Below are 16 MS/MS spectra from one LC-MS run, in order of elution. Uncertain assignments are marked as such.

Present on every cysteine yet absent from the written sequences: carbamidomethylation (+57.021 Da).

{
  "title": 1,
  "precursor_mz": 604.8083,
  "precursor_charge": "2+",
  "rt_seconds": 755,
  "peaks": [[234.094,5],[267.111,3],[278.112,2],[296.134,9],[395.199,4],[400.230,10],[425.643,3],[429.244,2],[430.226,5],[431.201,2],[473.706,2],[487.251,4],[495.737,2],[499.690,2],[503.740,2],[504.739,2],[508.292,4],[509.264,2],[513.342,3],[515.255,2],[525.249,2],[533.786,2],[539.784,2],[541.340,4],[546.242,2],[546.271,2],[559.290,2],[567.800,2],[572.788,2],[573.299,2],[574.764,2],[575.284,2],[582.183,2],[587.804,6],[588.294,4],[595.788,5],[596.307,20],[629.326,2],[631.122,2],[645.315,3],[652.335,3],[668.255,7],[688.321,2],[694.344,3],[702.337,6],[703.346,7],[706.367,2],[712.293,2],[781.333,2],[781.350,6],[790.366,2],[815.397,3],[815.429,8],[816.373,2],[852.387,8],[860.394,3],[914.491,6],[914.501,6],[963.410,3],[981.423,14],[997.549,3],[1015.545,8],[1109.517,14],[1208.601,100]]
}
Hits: unidentified
Part of the spectrum fits: GHTVIGSAGGPEK/2 at m/z 605.31, with 296.134 b3, 430.226 y4, 487.251 y5, 508.292 b5, 645.315 y7, 702.337 y8, 815.429 y9, 914.491 y10, 1015.545 y11

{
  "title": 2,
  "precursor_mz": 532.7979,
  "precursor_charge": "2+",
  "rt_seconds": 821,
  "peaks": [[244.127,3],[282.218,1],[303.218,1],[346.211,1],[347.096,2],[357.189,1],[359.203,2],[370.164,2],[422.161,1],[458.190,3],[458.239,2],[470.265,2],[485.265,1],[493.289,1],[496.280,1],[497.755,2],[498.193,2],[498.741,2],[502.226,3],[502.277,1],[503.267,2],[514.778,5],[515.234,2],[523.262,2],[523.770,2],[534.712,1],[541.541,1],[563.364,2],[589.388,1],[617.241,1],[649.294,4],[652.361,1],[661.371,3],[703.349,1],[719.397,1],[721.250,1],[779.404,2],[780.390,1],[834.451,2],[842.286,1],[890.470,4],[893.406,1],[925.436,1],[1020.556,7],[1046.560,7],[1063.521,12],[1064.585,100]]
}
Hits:
  TERDFLKR: 65%
Assignments: 303.218 y2, 359.203 a3, 502.226 b4, 563.364 y4, 649.294 b5, 661.371 y5-NH3, 890.470 b7, 1064.585 precursor

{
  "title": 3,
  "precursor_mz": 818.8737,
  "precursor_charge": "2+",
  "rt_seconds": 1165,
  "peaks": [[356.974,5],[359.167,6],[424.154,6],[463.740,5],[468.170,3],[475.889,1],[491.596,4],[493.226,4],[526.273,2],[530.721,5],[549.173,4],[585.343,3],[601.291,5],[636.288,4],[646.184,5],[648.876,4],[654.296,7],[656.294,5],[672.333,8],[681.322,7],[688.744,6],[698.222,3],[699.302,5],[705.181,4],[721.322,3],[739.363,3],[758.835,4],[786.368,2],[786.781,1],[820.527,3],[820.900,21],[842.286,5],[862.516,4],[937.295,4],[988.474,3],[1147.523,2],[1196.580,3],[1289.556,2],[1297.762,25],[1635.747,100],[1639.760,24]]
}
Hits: no confident match

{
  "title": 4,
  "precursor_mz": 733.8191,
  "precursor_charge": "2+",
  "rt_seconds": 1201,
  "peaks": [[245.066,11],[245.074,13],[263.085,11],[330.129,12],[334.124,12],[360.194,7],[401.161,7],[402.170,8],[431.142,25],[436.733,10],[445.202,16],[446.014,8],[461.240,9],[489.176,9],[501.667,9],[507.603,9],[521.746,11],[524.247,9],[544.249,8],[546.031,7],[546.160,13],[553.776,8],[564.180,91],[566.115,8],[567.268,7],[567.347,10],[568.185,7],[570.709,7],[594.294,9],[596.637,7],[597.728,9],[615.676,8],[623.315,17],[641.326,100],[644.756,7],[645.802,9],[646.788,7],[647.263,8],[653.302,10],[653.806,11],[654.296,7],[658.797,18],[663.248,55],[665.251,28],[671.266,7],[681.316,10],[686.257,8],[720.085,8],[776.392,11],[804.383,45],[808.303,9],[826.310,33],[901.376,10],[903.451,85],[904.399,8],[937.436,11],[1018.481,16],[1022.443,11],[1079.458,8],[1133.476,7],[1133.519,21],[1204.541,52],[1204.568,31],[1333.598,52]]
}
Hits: unknown
Part of the spectrum fits: GKDSGPVYVNDAED/2 at m/z 733.32, with 263.085 y2, 334.124 y3, 445.202 b5, 641.326 b7, 804.383 b8, 903.451 b9

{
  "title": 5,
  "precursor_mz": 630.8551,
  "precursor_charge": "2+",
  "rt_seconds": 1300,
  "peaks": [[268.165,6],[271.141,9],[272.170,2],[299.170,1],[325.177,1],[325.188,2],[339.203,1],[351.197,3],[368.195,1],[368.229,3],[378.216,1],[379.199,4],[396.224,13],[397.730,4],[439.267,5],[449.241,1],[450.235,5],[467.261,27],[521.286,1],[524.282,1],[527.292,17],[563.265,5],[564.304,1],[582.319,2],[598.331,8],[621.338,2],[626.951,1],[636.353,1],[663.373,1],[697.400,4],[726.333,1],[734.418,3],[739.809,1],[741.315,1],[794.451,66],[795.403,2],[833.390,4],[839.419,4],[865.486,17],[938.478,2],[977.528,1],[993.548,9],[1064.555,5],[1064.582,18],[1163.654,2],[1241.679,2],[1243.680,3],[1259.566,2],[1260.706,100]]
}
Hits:
  PVAQAPVAPSAPR: 90%
Assignments: 268.165 b3, 271.141 internal AQA, 272.170 y2, 299.170 internal VAQ, 339.203 internal APVA, 368.195 internal AQAP, 368.229 a4, 378.216 b4-H2O, 379.199 b4-NH3, 396.224 b4, 397.730 y8++, 439.267 a5, 450.235 b5-NH3, 467.261 b5, 524.282 y11-NH3++, 527.292 y5, 598.331 y6, 663.373 b7, 697.400 y7, 734.418 b8, 794.451 y8, 865.486 y9, 993.548 y10, 1064.582 y11, 1163.654 y12, 1260.706 precursor

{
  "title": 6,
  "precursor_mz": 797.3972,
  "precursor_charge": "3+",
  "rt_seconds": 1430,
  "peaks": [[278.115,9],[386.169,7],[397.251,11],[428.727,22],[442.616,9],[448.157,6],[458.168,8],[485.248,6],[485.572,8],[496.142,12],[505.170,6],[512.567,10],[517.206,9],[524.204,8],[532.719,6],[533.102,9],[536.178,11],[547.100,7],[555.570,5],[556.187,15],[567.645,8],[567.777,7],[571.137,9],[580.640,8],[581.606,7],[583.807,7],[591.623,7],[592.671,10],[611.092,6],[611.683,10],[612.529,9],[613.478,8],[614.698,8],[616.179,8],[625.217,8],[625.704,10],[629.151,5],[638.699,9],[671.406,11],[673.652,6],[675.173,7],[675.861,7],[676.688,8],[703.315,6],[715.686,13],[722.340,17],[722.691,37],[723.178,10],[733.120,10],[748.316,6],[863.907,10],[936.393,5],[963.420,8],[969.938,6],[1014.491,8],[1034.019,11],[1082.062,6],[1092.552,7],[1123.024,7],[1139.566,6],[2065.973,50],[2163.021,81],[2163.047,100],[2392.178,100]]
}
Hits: no peptide assigned

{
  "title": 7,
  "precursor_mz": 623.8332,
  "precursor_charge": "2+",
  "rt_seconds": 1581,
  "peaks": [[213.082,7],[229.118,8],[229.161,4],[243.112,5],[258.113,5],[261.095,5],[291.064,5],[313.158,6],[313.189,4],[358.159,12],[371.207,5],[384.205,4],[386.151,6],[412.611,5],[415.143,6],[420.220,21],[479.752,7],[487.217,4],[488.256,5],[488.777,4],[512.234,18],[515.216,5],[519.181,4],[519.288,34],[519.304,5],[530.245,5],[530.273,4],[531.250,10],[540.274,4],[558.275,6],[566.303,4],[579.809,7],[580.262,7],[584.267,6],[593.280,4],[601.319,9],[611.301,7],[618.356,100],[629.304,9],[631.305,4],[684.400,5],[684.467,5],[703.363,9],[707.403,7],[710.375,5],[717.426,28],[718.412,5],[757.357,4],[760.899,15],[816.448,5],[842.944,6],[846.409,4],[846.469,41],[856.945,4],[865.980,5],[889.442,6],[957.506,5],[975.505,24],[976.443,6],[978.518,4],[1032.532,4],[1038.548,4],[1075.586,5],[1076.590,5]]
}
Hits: unidentified

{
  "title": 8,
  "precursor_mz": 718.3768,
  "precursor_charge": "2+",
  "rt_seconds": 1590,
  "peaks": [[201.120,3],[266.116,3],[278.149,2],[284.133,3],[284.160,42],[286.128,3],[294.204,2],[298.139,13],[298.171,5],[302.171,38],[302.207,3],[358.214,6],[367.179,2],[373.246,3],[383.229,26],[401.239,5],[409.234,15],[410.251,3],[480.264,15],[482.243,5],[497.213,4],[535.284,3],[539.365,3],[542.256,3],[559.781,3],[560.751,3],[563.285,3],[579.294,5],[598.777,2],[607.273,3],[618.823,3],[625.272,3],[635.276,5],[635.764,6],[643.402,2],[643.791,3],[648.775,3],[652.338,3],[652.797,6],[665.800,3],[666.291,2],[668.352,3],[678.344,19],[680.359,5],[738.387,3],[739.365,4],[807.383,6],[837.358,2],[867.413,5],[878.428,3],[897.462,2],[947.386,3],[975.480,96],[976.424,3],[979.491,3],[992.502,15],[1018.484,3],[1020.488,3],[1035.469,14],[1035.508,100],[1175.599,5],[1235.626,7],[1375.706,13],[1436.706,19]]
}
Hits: no reliable match

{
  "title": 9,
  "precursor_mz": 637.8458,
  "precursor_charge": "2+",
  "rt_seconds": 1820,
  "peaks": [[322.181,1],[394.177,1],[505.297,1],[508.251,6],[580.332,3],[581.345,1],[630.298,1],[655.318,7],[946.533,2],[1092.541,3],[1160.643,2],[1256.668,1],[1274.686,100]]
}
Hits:
  DGRPFLITAER: 60%
Assignments: 580.332 y10++, 946.533 y8, 1274.686 precursor

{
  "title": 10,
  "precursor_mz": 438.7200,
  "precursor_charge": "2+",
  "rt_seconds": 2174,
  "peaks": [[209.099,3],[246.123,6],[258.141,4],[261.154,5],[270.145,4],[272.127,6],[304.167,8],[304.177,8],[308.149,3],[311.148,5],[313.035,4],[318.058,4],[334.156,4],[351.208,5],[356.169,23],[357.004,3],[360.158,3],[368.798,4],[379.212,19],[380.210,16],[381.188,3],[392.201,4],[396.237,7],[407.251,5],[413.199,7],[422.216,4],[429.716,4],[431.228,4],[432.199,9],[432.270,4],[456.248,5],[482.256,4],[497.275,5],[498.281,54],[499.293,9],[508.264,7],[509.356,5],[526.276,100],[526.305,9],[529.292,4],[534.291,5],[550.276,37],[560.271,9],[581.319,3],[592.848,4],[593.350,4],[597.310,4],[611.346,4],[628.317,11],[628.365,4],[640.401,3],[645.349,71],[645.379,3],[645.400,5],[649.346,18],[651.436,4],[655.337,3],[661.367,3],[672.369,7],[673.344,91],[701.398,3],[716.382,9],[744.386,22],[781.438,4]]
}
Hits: no confident match

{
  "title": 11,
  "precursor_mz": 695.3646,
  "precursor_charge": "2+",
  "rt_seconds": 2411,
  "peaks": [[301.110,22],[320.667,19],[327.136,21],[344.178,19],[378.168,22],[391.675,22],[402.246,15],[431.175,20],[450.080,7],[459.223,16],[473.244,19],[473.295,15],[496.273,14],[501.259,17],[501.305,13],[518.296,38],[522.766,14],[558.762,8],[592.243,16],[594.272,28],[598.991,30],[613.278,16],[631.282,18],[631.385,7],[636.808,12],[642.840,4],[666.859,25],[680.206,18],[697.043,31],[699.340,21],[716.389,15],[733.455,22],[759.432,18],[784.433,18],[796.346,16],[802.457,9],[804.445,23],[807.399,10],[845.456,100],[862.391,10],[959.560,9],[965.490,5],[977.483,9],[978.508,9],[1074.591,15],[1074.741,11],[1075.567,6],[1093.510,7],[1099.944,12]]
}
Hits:
  DLSDKLEALETR: 45%
Assignments: 431.175 b4, 501.259 y4-NH3, 518.296 y4, 959.560 y8, 1074.591 y9

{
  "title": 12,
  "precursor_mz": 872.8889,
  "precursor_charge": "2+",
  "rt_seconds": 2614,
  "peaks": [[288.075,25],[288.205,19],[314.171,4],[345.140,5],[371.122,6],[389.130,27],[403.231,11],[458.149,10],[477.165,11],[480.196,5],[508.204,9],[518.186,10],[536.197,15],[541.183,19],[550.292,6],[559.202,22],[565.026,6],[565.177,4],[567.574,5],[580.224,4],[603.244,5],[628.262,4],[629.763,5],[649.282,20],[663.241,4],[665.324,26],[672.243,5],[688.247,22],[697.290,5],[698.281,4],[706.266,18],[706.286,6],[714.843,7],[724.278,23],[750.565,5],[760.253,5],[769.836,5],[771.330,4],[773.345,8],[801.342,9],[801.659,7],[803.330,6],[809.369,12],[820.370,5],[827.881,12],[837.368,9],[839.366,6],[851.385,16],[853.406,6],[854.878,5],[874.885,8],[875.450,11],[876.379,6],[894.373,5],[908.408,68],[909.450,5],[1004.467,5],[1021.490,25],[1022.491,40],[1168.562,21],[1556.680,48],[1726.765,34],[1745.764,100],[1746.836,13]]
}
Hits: none found

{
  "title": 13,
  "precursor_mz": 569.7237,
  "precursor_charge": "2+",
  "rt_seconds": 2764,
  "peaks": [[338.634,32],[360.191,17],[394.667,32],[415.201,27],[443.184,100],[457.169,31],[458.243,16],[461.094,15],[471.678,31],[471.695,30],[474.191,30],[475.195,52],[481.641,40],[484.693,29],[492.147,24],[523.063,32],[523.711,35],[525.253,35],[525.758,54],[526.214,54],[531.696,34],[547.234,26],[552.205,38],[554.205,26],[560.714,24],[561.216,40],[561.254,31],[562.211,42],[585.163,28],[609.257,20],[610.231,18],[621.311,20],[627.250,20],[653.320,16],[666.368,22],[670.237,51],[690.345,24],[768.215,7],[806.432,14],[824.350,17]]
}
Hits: unknown

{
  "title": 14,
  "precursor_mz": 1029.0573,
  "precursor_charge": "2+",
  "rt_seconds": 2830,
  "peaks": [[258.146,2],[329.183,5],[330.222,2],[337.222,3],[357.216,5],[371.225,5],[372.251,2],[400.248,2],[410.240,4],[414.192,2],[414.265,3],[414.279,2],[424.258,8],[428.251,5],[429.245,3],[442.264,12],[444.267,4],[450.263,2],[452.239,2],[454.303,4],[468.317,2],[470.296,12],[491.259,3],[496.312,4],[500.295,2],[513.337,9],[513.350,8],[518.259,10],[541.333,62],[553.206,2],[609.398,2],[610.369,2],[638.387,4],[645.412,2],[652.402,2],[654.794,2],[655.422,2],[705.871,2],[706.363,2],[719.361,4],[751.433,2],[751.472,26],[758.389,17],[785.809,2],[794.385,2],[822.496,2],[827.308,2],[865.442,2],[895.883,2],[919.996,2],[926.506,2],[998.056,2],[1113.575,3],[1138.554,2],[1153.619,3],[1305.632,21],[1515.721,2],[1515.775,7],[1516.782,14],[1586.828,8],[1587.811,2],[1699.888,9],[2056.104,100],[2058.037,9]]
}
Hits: none found
Part of the spectrum fits: VSGLLAPIPAASNFTVDGQAK/2 at m/z 1028.56, with 357.216 b4, 470.296 b5, 518.259 y5, 541.333 b6, 638.387 b7, 751.472 b8, 865.442 y8, 1515.775 y15

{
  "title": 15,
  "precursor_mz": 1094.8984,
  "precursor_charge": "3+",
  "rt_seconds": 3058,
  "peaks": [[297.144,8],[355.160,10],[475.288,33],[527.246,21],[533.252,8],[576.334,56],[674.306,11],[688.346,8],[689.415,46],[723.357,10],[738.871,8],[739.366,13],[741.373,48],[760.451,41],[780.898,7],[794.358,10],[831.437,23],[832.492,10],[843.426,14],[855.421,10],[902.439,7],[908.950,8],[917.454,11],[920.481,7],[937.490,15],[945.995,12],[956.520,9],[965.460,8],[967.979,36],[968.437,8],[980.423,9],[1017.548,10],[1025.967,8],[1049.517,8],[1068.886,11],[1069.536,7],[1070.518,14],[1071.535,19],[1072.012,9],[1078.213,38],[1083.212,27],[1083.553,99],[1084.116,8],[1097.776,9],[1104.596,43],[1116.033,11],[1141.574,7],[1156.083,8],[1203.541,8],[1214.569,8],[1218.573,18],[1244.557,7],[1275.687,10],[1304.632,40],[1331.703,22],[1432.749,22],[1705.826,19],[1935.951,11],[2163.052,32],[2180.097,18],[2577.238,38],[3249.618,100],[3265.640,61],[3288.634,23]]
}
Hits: unknown

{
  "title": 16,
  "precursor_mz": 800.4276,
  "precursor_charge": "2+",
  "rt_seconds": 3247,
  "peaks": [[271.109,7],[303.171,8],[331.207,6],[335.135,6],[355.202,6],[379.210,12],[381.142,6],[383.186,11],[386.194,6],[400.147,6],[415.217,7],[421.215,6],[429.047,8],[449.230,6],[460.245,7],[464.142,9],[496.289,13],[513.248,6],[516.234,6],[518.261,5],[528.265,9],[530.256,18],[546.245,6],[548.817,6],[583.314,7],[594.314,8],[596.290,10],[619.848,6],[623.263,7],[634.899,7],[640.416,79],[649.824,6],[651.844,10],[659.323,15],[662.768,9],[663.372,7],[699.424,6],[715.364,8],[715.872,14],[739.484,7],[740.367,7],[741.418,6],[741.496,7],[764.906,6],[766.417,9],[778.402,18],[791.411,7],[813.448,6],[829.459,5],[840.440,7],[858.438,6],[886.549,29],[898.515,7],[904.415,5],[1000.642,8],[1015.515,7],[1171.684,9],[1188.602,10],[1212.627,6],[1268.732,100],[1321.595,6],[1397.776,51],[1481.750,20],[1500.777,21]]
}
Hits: no peptide assigned
Part of the spectrum fits: TVEPGDLFVPLVGVR/2 at m/z 799.45, with 331.207 y3, 640.416 y6, 739.484 y7, 886.549 y8, 1171.684 y11, 1268.732 y12, 1397.776 y13

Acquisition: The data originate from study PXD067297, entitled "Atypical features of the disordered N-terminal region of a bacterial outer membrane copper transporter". Sampled organism(s): Caulobacter vibrioides NA1000. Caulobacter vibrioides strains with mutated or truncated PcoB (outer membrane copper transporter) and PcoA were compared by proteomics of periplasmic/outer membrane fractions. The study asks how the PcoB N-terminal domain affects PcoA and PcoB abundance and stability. Recorded for this sample: strain: NA1000; medium: PYE. Proteins were subjected to digestion with trypsin. MS/MS acquired on timsTOF Pro.